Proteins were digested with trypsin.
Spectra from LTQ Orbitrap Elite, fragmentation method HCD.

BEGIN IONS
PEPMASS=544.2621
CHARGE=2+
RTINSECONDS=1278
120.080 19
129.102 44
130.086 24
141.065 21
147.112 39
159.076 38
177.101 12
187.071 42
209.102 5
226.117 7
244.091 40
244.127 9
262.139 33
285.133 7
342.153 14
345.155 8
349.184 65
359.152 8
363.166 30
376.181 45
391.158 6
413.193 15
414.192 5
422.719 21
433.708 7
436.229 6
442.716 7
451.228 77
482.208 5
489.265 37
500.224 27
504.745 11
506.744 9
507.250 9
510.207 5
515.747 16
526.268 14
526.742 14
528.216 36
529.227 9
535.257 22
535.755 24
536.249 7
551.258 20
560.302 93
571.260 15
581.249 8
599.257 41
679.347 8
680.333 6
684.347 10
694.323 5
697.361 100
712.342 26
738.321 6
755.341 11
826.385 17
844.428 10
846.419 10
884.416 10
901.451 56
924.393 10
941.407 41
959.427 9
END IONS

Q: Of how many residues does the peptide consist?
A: A total of 10 residues.

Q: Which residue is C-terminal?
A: That is lysine (K).

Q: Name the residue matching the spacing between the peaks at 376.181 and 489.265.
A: Between the peaks lies a gap of 113.084, matching leucine or isoleucine (L/I), for which the residue mass is 113.084.

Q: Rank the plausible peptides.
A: GEGFHAINDK
Conf.: confident

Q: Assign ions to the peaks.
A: y1 (147.112); y2 (262.139); y3 (376.181); y4 (489.265); y5 (560.302); y6 (697.361); y6++ (349.184); y7 (844.428); y7++ (422.719); y8 (901.451); y8++ (451.228); y9++ (515.747); b2 (187.071); b3 (244.091); b4 (391.158); b5 (528.216); b6 (599.257); b7 (712.342); b8 (826.385); b9 (941.407); y1-H2O (129.102); y1-NH3 (130.086); y2-H2O (244.127); y3-NH3 (359.152); y6-H2O (679.347); y6-NH3 (680.333); y8-NH3 (884.416); y8-NH3++ (442.716); y9-H2O++ (506.744); b5-H2O (510.207); b6-H2O (581.249); b7-H2O (694.323); a2 (159.076); a4 (363.166); a5 (500.224); a6 (571.260); a7 (684.347); parent-H2O++ (535.257); internal HA (209.102); internal FH (285.133); internal GFH (342.153); internal GFHA (413.193); internal HAIN (436.229); imm(F) (120.080); y9-H2O++ isotope (507.250); parent-H2O++ isotope (535.755)

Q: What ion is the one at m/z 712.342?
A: That's b7 at m/z 712.342, in other words the first 7 residues (GEGFHAI), charge 1+.

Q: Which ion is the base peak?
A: m/z 697.361 is identified as y6, representing the last 6 residues (HAINDK), charge 1+.